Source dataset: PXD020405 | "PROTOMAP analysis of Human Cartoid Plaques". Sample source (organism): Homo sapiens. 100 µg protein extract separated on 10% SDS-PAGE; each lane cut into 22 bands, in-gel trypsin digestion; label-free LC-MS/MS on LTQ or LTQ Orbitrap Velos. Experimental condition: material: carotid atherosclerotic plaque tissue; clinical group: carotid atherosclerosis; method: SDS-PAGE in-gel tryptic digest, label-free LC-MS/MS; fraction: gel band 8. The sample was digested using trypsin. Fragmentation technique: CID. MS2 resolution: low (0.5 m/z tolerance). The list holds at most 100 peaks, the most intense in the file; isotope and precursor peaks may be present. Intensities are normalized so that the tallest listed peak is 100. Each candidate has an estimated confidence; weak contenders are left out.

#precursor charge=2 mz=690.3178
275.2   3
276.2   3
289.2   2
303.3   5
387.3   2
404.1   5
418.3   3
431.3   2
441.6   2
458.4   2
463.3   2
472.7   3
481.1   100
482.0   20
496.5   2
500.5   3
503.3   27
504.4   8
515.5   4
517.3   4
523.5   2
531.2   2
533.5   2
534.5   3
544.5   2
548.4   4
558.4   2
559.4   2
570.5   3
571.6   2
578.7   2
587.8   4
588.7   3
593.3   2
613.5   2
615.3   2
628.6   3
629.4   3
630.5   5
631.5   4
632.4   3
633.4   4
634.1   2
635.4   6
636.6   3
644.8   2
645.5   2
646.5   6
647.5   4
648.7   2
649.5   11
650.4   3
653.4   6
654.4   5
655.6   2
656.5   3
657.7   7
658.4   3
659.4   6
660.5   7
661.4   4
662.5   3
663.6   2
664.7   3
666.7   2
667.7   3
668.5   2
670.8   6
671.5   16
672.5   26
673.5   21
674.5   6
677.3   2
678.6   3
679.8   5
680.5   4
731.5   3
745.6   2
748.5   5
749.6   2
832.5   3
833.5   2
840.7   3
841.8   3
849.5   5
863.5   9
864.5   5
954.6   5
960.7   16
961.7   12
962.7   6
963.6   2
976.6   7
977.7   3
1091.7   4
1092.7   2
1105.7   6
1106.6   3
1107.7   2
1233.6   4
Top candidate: NC(+57.02)ELDVTC(+71.04)NIK (confidence 0.40); else something else (confidence 0.60)
Precursor neutral mass: 1378.621 Da
Fragment annotation:
y4+: 548.4
y5+: 649.5
y6+: 748.5
y7+: 863.5
y8+: 976.6
y9+: 1105.7
b2+: 275.2
b4+: 517.3
b7+: 832.5
b10+: 1233.6
y5+ M+1: 650.4
y6+ M+1: 749.6
y7+ M+1: 864.5
y8+ M+1: 977.7
y9+ M+1: 1106.6